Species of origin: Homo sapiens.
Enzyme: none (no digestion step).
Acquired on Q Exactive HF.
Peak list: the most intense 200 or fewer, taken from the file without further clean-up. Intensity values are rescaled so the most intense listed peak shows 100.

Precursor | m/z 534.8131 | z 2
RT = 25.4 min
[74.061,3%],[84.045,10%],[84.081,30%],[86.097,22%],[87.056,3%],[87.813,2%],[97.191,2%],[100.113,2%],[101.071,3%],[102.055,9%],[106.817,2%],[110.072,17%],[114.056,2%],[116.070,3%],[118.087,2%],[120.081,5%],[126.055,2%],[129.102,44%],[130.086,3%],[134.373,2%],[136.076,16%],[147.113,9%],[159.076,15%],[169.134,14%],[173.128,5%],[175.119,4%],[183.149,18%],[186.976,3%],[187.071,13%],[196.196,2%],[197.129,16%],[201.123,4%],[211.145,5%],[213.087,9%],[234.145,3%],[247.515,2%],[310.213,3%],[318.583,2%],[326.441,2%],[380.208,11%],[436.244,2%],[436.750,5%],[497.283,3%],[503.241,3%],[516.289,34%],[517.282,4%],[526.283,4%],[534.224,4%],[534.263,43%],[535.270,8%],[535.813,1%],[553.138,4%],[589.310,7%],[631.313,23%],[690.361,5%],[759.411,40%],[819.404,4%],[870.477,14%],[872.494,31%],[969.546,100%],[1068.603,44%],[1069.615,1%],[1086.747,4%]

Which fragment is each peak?
84.045 = imm Q-17, 84.081 = imm K-17, 86.097 = imm L/I, 87.056 = imm N, 101.071 = imm Q, 118.087 = y1, 169.134 = a2, 197.129 = b2, 211.145 = b4-17^2+, 310.213 = b3, 380.208 = y6^2+, 436.750 = y7^2+, 516.289 = y4, 631.313 = y5, 759.411 = y6, 872.494 = y7, 969.546 = y8

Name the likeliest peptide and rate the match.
{"VPLKDQRNV": "99%"}

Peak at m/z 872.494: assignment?
Assignment for m/z 872.494: y7, i.e. the last 7 residues (LKDQRNV), charge 1+.

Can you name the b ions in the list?
b2 and b3.

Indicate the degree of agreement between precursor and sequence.
Calculated m/z: 534.8116; error: +2.7 ppm.

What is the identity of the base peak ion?
m/z 969.546 is labelled y8, which refers to the last 8 residues (PLKDQRNV), charge 1+.